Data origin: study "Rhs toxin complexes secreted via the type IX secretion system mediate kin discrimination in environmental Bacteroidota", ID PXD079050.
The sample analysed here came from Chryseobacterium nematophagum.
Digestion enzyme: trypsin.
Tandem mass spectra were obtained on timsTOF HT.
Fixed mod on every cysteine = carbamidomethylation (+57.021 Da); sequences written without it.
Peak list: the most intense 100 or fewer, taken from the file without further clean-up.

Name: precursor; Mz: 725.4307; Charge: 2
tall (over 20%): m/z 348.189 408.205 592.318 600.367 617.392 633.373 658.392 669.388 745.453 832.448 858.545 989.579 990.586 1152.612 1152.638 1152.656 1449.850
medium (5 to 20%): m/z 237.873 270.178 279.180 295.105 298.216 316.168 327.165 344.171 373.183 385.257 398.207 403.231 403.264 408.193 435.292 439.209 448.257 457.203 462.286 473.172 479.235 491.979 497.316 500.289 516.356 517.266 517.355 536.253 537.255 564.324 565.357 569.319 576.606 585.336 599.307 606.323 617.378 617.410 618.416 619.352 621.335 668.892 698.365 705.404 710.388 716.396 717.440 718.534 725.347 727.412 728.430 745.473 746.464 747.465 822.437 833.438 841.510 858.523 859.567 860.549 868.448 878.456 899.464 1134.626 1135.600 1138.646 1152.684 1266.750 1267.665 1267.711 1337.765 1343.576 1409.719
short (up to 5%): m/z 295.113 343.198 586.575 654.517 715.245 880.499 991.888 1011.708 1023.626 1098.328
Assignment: IAIYMIQTIQKK
How sure: secure
Mods: none
Chemical formula: C67H116N16O17S
Calculated mass: 1448.8425 Da
Backbone bonds with an ion: 9 of 11
Residues whose order the peaks leave open: Q10-K12
Matched peaks: 298.22 [b3], 343.20 [int IQT], 385.26 [y3-H2O], 403.26 [y3], 479.24 [int AIYM], 516.36 [y4], 517.36 [y4 isotope], 536.25 [int YMIQ], 564.32 [a5], 592.32 [b5], 600.37 [y5-NH3], 617.39 [y5], 633.37 [y10 2+], 668.89 [y11 2+], 705.40 [b6], 728.43 [y6-NH3], 745.45 [y6], 841.51 [y7-NH3], 858.55 [y7], 989.58 [y8], 990.59 [y8 isotope], 1134.63 [y9-H2O], 1135.60 [y9-NH3], 1152.64 [y9], 1449.85 [prec]